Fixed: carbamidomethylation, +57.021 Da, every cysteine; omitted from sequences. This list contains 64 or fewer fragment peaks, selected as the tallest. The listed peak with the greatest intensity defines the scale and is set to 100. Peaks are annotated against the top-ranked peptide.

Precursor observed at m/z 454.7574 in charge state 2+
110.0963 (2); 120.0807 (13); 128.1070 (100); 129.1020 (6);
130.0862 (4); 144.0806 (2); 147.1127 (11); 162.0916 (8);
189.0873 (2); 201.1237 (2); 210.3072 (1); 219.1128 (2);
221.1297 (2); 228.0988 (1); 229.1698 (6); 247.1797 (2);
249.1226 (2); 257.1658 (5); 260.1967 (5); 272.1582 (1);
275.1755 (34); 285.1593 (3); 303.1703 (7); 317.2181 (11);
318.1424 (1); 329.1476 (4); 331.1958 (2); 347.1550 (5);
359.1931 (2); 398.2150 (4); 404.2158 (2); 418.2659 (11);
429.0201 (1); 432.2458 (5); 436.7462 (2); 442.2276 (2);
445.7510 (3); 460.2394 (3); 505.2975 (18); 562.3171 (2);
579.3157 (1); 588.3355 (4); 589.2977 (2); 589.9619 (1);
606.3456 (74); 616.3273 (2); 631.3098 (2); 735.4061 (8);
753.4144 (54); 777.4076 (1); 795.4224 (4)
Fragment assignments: y1 147.11 | y2 260.20 | y3 317.22 | y4 418.27 | y5 505.30 | y6 606.35 | y7 753.41 | b2 303.17 | b3 404.22 | y1-H2O 129.10 | y1-NH3 130.09 | y4-NH3 2+ 201.12 | y6-H2O 588.34 | y7-H2O 735.41 | b2-H2O 285.16 | b6-H2O 631.31 | a1 128.11 | a2 275.18 | precursor-H2O 2+ 445.75 | int TS 189.09 | int FT-CO 221.13 | int FT 249.12 | int TGL 272.16 | int TSTG 347.16 | int STGL 359.19 | Imm-F 120.08
Best match: (ac)-LFTSTGLK [99%]
Monoisotopic mass: 907.5015 Da
Error: -1.4 ppm
Observed mass: 907.500 Da
Stretches of unproven order: none

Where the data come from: Sampled organism(s): Homo sapiens. Proteins were digested with trypsin. Ions fragmented via HCD.